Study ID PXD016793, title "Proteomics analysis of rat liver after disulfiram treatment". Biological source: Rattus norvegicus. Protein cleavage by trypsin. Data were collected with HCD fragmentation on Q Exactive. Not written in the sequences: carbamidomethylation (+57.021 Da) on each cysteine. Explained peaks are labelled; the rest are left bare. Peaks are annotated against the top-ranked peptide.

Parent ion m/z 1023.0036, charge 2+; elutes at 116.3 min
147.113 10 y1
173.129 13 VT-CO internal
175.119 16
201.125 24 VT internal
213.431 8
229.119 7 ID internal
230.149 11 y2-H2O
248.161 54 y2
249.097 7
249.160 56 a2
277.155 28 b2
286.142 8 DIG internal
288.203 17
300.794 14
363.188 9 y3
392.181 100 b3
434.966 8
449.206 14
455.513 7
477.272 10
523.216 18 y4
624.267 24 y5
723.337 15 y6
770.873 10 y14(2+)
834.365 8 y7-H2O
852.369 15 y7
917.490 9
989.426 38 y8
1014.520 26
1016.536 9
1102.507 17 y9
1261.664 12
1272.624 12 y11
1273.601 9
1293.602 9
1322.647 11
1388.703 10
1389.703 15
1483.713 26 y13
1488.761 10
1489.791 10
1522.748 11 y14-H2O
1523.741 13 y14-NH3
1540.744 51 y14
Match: YIDIGPNGLLHEVTCDTK
Estimated probability: 0.99
PTMs: only the fixed ones
Molecular formula: C89H141N23O30S
Monoisotopic mass: 2043.9935 Da
Error: -0.4 ppm
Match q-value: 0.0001
Protein match: Cytochrome P450 2C13, male-specific (Cyp2c13, P20814)
Position in protein: 358-375
Neutral mass: 2043.993 Da